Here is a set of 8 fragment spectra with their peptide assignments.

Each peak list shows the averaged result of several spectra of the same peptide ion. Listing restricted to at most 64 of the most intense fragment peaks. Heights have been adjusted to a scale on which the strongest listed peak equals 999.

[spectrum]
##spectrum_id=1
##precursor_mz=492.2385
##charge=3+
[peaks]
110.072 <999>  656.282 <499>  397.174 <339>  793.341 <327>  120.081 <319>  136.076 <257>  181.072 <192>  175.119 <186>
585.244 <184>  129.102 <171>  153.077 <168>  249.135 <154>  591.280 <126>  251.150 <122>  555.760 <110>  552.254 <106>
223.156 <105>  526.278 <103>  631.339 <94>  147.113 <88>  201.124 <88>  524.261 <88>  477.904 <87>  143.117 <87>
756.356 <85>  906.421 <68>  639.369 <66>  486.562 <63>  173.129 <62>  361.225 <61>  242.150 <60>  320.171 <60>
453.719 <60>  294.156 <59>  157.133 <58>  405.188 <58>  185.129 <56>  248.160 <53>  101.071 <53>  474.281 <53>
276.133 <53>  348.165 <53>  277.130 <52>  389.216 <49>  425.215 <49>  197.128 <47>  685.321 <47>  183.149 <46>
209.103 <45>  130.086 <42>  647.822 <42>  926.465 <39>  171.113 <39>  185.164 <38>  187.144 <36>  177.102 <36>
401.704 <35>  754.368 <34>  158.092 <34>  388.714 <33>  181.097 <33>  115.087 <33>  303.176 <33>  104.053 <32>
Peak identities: 175.119 [y1 +R], 425.215 [y3 +YS], 585.244 [y4 +C(cam)], 656.282 [y5 +A], 793.341 [y6 +H], 397.174 [y6^2+], 906.421 [y7 +I], 453.719 [y7^2+], 555.760 [y9^2+ +GF], 591.280 [y10^2+ +A], 647.822 [y11^2+ +L], 181.072 [b1 +(carb)-H], 294.156 [b2 +L], 158.092 [y1-NH3], 153.077 [a1], 486.562 [prec-NH3^3+], 157.133 [int(LA-CO)], 185.129 [int(LA)], 209.103 [int(HA)], 223.156 [int(IH-CO)], 242.150 [int(LAG)], 251.150 [int(IH)], 276.133 [int(AGF)], 389.216 [int(LAGF)], 110.072 [imm H], 120.081 [imm F], 136.076 [imm Y]
Candidates:
1. (carb)-HLAGFIHAC(cam)YSR (prob. 99%)

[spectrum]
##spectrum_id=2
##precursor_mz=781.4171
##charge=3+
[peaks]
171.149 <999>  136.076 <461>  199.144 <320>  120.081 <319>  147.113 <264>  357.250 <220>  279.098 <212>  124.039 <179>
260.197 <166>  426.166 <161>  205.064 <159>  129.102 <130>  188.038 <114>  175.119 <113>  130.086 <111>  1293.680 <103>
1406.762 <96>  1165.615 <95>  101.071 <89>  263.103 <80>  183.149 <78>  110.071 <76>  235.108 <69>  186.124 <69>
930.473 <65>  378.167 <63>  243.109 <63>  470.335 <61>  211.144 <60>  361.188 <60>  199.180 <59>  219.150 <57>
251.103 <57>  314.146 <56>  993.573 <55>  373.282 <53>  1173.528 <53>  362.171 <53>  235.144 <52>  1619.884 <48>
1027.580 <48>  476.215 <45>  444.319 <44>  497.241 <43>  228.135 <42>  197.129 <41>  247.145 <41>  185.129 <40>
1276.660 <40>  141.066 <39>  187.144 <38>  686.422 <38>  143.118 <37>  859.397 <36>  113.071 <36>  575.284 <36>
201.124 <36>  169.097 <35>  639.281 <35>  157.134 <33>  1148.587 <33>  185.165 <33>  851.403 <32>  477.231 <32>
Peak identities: 147.113 [y1 +K], 260.197 [y2 +I], 373.282 [y3 +L], 187.144 [y3^2+], 444.319 [y4 +A], 686.422 [y6 +NQ], 1165.615 [y11], 1293.680 [y12 +Q], 1406.762 [y13 +I], 1619.884 [y15 +NV], 199.144 [b2 +VV], 477.231 [b4 +YD], 129.102 [y1-H2O], 130.086 [y1-NH3], 1148.587 [y11-NH3], 1276.660 [y12-NH3], 171.149 [a2], 157.134 [int(AL-CO)], 185.129 [int(AL)], 219.150 [int(FV-CO)], 228.135 [int(LN)], 235.108 [int(DF-CO)], 243.109 [int(NQ)], 247.145 [int(FV)], 251.103 [int(YD-CO)], 263.103 [int(DF)], 279.098 [int(YD)], 314.146 [int(NQA)], 361.188 [int(FVN)], 362.171 [int(DFV)], 378.167 [int(VYD)], 426.166 [int(YDF)], 476.215 [int(DFVN)], 101.071 [imm Q], 120.081 [imm F], 136.076 [imm Y]
Candidates:
1. VVYDFVNVIQGDATLNQALIK plus a sodium ion in place of a proton (+21.982 Da), site not determined (prob. 99%)

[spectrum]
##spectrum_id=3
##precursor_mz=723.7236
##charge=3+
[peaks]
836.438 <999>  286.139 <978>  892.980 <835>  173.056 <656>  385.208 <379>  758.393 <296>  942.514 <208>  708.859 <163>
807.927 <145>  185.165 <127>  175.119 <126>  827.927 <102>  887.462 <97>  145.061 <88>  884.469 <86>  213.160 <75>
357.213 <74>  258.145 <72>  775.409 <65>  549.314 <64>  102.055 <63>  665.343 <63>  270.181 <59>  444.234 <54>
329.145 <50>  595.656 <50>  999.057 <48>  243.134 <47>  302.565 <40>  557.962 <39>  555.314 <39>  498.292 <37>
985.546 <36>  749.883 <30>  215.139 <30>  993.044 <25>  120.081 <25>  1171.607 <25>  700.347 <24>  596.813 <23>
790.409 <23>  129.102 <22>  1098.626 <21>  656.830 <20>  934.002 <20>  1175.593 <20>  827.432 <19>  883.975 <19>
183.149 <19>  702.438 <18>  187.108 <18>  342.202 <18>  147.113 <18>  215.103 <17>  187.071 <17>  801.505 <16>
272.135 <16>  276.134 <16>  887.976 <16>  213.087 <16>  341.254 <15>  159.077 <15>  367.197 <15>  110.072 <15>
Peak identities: 175.119 [y1 +R], 549.314 [y4 +FIN], 775.409 [y6 +PE], 596.813 [y9^2+ +NFR], 665.343 [y10^2+ +H], 708.859 [y11^2+ +S], 758.393 [y12^2+ +V], 807.927 [y13^2+ +V], 836.438 [y14^2+ +G], 892.980 [y15^2+ +L], 595.656 [y15^3+], 942.514 [y16^2+ +V], 999.057 [y17^2+ +L], 173.056 [b1 +(carb)-E], 286.139 [b2 +L], 385.208 [b3 +V], 498.292 [b4 +L], 555.314 [b5 +G], 884.469 [b15^2+], 272.135 [y2-NH3], 1175.593 [y9-NH3], 656.830 [y10-NH3^2+], 700.347 [y11-NH3^2+], 749.883 [y12-NH3^2+], 827.432 [y14-H2O^2+], 827.927 [y14-NH3^2+], 883.975 [y15-H2O^2+], 934.002 [y16-NH3^2+], 367.197 [b3-H2O], 145.061 [a1], 258.145 [a2], 357.213 [a3], 185.165 [int(LV-CO)], 187.108 [int(VS)], 213.160 [int(LV)], 270.181 [int(VLG)], 102.055 [imm E], 110.072 [imm H], 120.081 [imm F]
Candidates:
1. (carb)-ELVLGVVSHNFRPEFINR (prob. 99%)

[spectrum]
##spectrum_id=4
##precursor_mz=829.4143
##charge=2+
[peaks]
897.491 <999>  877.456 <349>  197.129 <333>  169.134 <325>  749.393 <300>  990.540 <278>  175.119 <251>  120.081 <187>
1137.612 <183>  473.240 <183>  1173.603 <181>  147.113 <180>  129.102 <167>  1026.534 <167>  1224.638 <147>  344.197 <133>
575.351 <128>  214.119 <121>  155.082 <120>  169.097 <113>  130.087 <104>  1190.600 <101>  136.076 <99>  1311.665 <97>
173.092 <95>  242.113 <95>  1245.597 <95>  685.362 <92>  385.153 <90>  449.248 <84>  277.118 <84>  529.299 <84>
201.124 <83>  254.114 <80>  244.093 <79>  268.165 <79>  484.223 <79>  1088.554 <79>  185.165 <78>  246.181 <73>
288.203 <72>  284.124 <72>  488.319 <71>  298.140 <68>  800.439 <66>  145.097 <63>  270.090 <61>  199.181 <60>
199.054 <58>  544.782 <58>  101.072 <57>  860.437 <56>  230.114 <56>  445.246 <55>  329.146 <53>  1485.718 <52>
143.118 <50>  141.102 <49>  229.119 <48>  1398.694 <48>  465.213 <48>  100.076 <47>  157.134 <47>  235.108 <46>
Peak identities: 175.119 [y1 +R], 288.203 [y2 +I], 488.319 [y4 +SI], 575.351 [y5 +S], 749.393 [y6 +C(pam)], 877.456 [y7 +Q], 990.540 [y8 +L], 1137.612 [y9 +F], 1224.638 [y10 +S], 1311.665 [y11 +S], 1398.694 [y12 +S], 1485.718 [y13 +S], 173.092 [b2 +AT], 860.437 [y7-NH3], 155.082 [b2-H2O], 242.113 [b3-H2O], 329.146 [b4-H2O], 145.097 [a2], 101.072 [imm Q], 120.081 [imm F]
Candidates:
1. ATSSSSFLQC(pam)SSIIR (prob. 99%)

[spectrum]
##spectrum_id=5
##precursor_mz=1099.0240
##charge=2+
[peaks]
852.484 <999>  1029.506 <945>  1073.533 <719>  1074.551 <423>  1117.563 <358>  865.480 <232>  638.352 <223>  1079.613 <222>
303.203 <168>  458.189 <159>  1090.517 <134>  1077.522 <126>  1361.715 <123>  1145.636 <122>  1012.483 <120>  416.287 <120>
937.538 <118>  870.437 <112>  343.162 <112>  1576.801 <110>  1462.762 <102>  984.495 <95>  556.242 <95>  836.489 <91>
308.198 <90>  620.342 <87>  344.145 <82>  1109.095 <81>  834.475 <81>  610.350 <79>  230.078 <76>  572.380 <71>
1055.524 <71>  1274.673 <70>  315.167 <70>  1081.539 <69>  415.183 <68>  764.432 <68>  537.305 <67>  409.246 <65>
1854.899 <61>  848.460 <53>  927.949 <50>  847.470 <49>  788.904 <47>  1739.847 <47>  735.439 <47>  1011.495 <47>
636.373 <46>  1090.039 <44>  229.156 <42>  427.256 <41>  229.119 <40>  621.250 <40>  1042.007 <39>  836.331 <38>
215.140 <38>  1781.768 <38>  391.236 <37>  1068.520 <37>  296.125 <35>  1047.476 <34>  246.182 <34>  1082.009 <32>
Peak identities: 246.182 [y2 +VK], 303.203 [y3 +G], 416.287 [y4 +I], 572.380 [y6 +GV], 735.439 [y7 +Y], 836.489 [y8 +T], 937.538 [y9 +T], 1145.636 [y11 +AH], 1274.673 [y12 +E], 1361.715 [y13 +S], 1462.762 [y14 +T], 1576.801 [y15 +N], 788.904 [y15^2+], 1739.847 [y16 +Y], 870.437 [y16^2+], 1854.899 [y17 +D], 927.949 [y17^2+], 984.495 [y18^2+ +I], 1042.007 [y19^2+ +D], 230.078 [b2 +(carb)-AD], 343.162 [b3 +I], 458.189 [b4 +D], 621.250 [b5 +Y], 1781.768 [b16], 229.156 [y2-NH3], 315.167 [a3], 1090.517 [prec-NH3^2+], 344.145 [int(DID)]
Candidates:
1. (carb)-ADIDYNTSEAHTTYGVIGVK (prob. 99%)

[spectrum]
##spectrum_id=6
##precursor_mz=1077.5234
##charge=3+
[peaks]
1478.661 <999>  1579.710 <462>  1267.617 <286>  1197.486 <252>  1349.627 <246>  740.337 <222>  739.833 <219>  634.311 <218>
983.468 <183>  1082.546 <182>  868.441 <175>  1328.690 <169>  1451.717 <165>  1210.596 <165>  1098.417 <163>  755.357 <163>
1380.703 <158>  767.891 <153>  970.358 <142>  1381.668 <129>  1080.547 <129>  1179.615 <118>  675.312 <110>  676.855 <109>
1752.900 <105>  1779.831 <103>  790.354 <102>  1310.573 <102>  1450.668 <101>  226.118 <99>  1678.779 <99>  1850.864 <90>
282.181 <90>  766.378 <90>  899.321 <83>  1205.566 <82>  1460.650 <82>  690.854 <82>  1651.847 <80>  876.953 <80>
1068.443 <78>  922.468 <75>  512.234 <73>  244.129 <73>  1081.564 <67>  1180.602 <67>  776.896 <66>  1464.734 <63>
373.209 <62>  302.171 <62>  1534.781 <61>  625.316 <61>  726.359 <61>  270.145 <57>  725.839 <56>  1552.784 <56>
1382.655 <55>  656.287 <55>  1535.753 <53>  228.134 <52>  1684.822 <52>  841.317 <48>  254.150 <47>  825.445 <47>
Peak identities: 899.321 [y5], 970.358 [y6 +A], 1098.417 [y7 +Q], 1197.486 [y8 +V], 1310.573 [y9 +I], 1478.661 [y11 +PA], 739.833 [y11^2+], 1579.710 [y12 +T], 790.354 [y12^2+], 1678.779 [y13 +V], 1779.831 [y14 +T], 1850.864 [y15 +A], 244.129 [b2 +DK], 656.287 [b6], 755.357 [b7 +V], 868.441 [b8 +L], 983.468 [b9 +D], 1210.596 [b11 +VQ], 1267.617 [b12 +G], 634.311 [b12^2+], 1380.703 [b13 +I], 690.854 [b13^2+], 1552.784 [b15 +AT], 776.896 [b15^2+], 1651.847 [b16 +V], 1752.900 [b17 +T], 876.953 [b17^2+], 1460.650 [y11-H2O], 226.118 [b2-H2O], 1534.781 [b15-H2O], 1535.753 [b15-NH3], 767.891 [b15-H2O^2+], 228.134 [int(VQ)], 270.145 [int(TPA)], 282.181 [int(PAI)], 302.171 [int(TVT)], 373.209 [int(ATVT)], 512.234 [int(PEDAV)], 625.316 [int(PEDAVL)], 740.337 [y11^2+ iso1]
Candidates:
1. DKPEDAVLDVQGIATVTPAIVQAC(gsh)TQDK (prob. 99%)

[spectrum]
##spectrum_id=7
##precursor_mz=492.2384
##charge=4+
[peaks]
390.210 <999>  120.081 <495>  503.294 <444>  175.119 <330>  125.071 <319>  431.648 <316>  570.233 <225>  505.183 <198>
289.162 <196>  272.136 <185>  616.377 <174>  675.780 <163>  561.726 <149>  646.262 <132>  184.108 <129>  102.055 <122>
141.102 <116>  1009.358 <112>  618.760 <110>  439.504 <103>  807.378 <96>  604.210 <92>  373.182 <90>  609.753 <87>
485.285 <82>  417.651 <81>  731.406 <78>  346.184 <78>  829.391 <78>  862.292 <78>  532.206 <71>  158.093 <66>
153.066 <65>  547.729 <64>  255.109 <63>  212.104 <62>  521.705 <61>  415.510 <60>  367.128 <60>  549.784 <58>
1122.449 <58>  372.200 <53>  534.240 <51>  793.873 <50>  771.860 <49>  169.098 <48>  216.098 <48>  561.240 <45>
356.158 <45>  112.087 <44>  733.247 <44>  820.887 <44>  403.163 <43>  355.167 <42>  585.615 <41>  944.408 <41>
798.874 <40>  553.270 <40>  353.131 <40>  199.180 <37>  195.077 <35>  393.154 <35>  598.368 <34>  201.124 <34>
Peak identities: 175.119 [y1 +R], 289.162 [y2 +N], 390.210 [y3 +T], 503.294 [y4 +L], 616.377 [y5 +L], 731.406 [y6 +D], 793.873 [y13^2+], 829.391 [y14^2+ +A], 212.104 [b2 +NP], 604.210 [b6], 733.247 [b7 +E], 862.292 [b8 +E], 1009.358 [b9 +F], 1122.449 [b10 +L], 158.093 [y1-NH3], 272.136 [y2-NH3], 372.200 [y3-H2O], 373.182 [y3-NH3], 485.285 [y4-H2O], 598.368 [y5-H2O], 820.887 [y14-NH3^2+], 195.077 [b2-NH3], 184.108 [a2], 141.102 [int(PA-CO)], 169.098 [int(PA)], 216.098 [int(TN)], 102.055 [imm E], 112.087 [imm R-NH3], 120.081 [imm F]
Candidates:
1. NPPAGEEEFLLDLLTNR and a potassium ion in place of a proton (+37.956 Da), position not fixed by the fragments (prob. 98%)

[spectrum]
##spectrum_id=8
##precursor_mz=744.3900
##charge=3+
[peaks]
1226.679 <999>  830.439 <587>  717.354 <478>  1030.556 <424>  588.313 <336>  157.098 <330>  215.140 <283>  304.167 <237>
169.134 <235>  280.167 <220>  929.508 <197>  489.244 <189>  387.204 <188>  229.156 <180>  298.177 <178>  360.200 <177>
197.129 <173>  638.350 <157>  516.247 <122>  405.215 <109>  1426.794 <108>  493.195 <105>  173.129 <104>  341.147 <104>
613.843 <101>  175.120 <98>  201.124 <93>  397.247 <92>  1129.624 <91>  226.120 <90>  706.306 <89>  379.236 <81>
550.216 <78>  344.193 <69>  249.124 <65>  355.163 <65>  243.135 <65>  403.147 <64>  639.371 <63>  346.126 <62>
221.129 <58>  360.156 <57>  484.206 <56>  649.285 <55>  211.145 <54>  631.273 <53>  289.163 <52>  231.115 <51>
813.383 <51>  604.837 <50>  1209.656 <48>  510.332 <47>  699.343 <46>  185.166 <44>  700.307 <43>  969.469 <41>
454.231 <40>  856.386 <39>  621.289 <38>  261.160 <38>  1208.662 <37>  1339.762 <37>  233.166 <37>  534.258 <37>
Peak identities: 175.120 [y1 +R], 289.163 [y2 +N], 360.200 [y3 +A], 489.244 [y4 +E], 588.313 [y5 +V], 717.354 [y6 +E], 830.439 [y7 +I], 929.508 [y8 +V], 1030.556 [y9 +T], 1129.624 [y10 +V], 1226.679 [y11 +P], 613.843 [y11^2+], 1339.762 [y12 +I], 1426.794 [y13 +S], 157.098 [b1 +(carb)-I], 304.167 [b2 +F], 405.215 [b3 +T], 534.258 [b4 +E], 649.285 [b5 +D], 706.306 [b6 +G], 699.343 [y6-H2O], 1208.662 [y11-H2O], 1209.656 [y11-NH3], 604.837 [y11-H2O^2+], 387.204 [b3-H2O], 516.247 [b4-H2O], 631.273 [b5-H2O], 621.289 [a5], 169.134 [int(PV-CO)], 173.129 [int(SI-CO)], 197.129 [int(PV)], 201.124 [int(SI)], 211.145 [int(IP)], 215.140 [int(IE-CO)], 221.129 [int(FT-CO)], 231.115 [int(FT-H2O)], 243.135 [int(IE)], 249.124 [int(FT)], 280.167 [int(SIP-H2O)], 298.177 [int(SIP)], 346.126 [int(TED)], 397.247 [int(VSIP)], 403.147 [int(TEDG)], 493.195 [int(FTED)], 510.332 [int(PVTVI)], 639.371 [int(PVTVIE)]
Candidates:
1. (carb)-IFTEDGVSIPVTVIEVEANR (prob. 99%)

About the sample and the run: The material is from Escherichia coli. Precursor fragmentation: HCD.